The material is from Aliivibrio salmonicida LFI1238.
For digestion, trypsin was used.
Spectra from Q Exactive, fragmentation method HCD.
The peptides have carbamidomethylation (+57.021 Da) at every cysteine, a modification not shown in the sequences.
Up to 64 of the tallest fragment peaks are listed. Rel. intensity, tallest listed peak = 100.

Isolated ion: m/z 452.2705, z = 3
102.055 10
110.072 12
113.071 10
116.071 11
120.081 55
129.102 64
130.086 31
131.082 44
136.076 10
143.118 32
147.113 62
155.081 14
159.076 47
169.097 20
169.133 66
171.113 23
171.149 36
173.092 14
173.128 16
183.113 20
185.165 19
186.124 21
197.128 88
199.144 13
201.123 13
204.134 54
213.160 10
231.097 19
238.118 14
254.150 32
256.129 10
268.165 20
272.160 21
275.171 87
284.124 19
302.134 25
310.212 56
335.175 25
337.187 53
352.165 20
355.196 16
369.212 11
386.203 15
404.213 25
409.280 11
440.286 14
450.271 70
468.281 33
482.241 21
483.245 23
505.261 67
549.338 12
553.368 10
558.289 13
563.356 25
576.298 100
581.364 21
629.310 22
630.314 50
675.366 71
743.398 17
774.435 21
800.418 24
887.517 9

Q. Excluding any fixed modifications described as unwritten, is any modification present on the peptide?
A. No, there is none to report.

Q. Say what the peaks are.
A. 147.11 y1; 204.13 y2; 275.17 y3; 404.21 y4; 505.26 y5; 576.30 y6; 675.37 y7; 774.44 y8; 887.52 y9; 201.12 b2; 272.16 b3; 369.21 b4; 468.28 b5; 581.36 b6; 129.10 y1-H2O; 130.09 y1-NH3; 186.12 y2-H2O; 386.20 y4-H2O; 558.29 y6-H2O; 183.11 b2-H2O; 254.15 b3-H2O; 450.27 b5-H2O; 563.36 b6-H2O; 173.13 a2; 440.29 a5; 553.37 a6; 131.08 internal SA-CO; 143.12 internal VA-CO; 155.08 internal AT-H2O; 159.08 internal SA; 169.10 internal AP; 169.13 internal PV-CO; 171.11 internal VA; 171.15 internal VV-CO; 173.09 internal AT; 185.17 internal VI-CO; 197.13 internal PV; 199.14 internal VV; 213.16 internal VI; 231.10 internal TE; 238.12 internal SAP-H2O; 256.13 internal SAP; 268.17 internal APV; 284.12 internal ATE-H2O; 302.13 internal ATE; 310.21 internal PVI; 355.20 internal SAPV; 409.28 internal PVIV; 102.06 immonium E

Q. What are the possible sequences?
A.
1) LSAPVIVVATEAGK (prob. 99%)

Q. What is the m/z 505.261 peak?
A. Ion: y5. m/z: 505.261. Corresponds to the last 5 residues (TEAGK), charge 1+.

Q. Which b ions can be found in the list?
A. b2, b3, b4, b5 and b6.

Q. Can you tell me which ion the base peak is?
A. The ion observed at m/z 576.298 is y6. It represents the last 6 residues (ATEAGK), charge 1+.

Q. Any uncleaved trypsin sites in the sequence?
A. Count: 0.